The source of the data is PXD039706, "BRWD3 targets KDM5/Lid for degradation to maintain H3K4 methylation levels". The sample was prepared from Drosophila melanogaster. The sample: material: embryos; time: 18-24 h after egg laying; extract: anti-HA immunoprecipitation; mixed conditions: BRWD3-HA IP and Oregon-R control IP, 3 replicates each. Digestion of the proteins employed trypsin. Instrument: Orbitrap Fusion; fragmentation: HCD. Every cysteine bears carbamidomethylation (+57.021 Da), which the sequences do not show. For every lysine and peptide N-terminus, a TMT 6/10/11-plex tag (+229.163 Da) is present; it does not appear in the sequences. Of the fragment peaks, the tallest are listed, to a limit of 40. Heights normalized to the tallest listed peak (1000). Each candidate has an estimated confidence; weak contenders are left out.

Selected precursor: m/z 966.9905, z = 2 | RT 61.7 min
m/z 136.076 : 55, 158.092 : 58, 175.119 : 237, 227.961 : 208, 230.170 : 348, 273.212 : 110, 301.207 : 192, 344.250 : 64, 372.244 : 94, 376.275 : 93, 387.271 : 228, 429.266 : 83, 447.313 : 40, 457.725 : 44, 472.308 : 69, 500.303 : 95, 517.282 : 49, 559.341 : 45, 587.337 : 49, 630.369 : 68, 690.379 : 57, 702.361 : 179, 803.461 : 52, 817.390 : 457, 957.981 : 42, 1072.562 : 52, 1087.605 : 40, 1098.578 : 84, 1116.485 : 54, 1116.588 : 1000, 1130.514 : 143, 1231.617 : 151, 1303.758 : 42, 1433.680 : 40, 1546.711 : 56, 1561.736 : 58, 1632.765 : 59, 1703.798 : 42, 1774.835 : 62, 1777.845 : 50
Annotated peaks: y1-17 (158.092); y1 (175.119); tag ion (230.170); a1 (273.212); b1 (301.207); a2 (344.250); b2 (372.244); y3 (387.271); b3 (429.266); a4 (472.308); b4 (500.303); a5 (559.341); b5 (587.337); y6 (690.379); b6 (702.361); y7 (803.461); b7 (817.390); precursor-18^2 (957.981); y10-18 (1098.578); y10 (1116.588); b10 (1130.514); y11 (1231.617); y13 (1433.680); b14 (1546.711); y15 (1561.736); y16 (1632.765)
Candidate sequences:
- AAGASDDPSEITSDVLR: confident, 99%
Theoretical neutral mass: 1931.9639 Da; Share of listed intensity explained: 82%; Organism: Drosophila melanogaster; Residues whose order the peaks leave open: P8-E10, T12-D14, V15-L16